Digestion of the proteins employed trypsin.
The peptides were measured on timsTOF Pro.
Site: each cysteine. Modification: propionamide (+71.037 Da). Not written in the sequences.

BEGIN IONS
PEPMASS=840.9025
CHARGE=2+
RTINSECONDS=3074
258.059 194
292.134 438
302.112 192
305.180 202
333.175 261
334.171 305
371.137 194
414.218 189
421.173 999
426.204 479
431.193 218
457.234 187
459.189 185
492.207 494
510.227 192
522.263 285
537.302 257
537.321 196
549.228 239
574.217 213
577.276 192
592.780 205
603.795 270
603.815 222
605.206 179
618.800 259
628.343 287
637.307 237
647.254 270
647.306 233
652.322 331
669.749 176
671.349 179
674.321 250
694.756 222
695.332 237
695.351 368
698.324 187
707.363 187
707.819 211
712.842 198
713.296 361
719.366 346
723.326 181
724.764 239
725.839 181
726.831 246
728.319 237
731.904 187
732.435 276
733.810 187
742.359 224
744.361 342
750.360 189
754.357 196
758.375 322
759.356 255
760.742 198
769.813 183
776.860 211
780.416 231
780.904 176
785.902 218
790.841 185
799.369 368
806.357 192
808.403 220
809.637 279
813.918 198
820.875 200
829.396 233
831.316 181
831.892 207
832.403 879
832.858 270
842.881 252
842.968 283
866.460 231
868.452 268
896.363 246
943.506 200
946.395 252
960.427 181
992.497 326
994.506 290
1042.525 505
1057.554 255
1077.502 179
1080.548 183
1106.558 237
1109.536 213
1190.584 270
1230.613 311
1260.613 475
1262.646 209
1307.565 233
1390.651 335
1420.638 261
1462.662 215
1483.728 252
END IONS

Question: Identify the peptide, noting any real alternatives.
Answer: YQEAFFDKDYINK 99%

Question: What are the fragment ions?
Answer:
292.134 → b2
421.173 → b3
492.207 → b4
537.302 → y4
652.322 → y5
695.332 → y11++
750.360 → y12-H2O++
759.356 → y12++
780.416 → y6
831.892 → prec-H2O++
1042.525 → y8
1260.613 → y10
1307.565 → b10
1420.638 → b11

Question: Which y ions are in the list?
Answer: y4, y5, y6, y8, y10, y11 and y12.

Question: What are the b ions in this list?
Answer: b2, b3, b4, b10 and b11.

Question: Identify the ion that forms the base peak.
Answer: You are looking at b3 at m/z 421.173, which corresponds to the first 3 residues (YQE), charge 1+.